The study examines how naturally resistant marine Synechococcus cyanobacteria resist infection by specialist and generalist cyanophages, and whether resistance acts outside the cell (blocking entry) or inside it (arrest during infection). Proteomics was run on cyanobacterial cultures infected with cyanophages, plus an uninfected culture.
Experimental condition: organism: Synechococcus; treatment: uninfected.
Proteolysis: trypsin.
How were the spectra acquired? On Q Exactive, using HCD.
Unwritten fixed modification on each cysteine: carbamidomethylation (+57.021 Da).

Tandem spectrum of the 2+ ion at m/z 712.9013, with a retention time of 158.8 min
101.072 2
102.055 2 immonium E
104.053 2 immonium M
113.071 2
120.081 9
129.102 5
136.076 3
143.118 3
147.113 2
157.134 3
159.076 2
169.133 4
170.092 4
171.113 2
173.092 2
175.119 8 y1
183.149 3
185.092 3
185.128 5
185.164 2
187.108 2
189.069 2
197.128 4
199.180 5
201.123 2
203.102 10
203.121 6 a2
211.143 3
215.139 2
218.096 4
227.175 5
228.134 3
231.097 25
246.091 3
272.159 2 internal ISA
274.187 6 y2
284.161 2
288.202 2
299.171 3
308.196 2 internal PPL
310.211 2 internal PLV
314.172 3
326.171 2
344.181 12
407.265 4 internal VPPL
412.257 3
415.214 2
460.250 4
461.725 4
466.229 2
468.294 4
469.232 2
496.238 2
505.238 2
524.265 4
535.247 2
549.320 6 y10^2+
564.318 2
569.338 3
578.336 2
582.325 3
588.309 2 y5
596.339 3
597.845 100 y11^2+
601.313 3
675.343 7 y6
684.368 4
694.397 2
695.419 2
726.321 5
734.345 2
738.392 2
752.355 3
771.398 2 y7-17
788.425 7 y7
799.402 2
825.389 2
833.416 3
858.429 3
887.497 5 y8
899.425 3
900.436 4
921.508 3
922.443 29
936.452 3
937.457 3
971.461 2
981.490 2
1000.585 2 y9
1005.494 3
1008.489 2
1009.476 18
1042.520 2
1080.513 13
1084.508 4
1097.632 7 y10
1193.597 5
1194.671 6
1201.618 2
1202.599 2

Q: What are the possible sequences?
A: {"MVPPLVISANEVR": "confident, 99%"}
Likely interfering peptide: TELASPVSDFMAR (2+), giving 231.10 = b2 | 344.18 = b3 | 524.27 = y4 | 726.32 = y6 | 825.39 = y7 | 900.44 = b9 | 922.44 = y8 | 1009.48 = y9 | 1080.51 = y10 | 1193.60 = y11